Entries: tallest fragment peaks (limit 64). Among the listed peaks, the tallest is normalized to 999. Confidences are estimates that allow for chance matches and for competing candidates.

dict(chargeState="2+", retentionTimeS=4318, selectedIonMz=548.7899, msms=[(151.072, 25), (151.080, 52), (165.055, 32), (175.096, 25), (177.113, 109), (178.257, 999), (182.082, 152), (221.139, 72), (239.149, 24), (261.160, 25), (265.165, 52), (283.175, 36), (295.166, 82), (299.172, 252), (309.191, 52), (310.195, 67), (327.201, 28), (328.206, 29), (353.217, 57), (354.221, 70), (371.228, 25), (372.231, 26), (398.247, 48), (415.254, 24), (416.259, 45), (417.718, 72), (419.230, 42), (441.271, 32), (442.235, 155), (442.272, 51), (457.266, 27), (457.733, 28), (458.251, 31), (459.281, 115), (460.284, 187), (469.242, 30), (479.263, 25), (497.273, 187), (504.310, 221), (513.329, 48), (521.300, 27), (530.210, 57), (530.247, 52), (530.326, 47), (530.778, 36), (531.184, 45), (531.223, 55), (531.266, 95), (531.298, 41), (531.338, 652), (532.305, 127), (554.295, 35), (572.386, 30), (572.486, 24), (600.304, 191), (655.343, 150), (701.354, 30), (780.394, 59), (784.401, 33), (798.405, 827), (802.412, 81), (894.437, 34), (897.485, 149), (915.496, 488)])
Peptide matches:
1) ALNPTGTFLY - firm
PTMs: none
Calculated monoisotopic mass: 1095.5601 Da
Precursor mass error: +4.7 ppm
Bonds covered: 7 of 9
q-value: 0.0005
Source protein: Kinesin-like protein KIF21A (KIF21A, Q7Z4S6)
Location: 1458-1467
Taxon: Homo sapiens
Neutral mass: 1095.565 Da
Order not fixed by the main ion series: A1-N3
Identified fragments: y1 = 182.082, y2 = 295.166, y3 = 442.235, y5 = 600.304, y6 = 701.354, y7 = 798.405, b3 = 299.172, b5 = 497.273, b6 = 554.295, b7 = 655.343, b8 = 802.412, b9 = 915.496, y7-H2O = 780.394, y8-H2O = 894.437, b5-H2O = 479.263, b8-H2O = 784.401, b9-H2O = 897.485, internal FL = 261.160, internal GTFL = 419.230

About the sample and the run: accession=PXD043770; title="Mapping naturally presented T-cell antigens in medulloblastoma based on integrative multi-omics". The sample was taken from Homo sapiens. Conditions of this sample: material: brain tumor tissue; clinical group: medulloblastoma; extract: HLA class I immunoprecipitation (W6/32). Keep in mind that nobody digested this sample with a protease before measuring it. Instrument: Orbitrap Fusion Lumos (fragmentation by CID).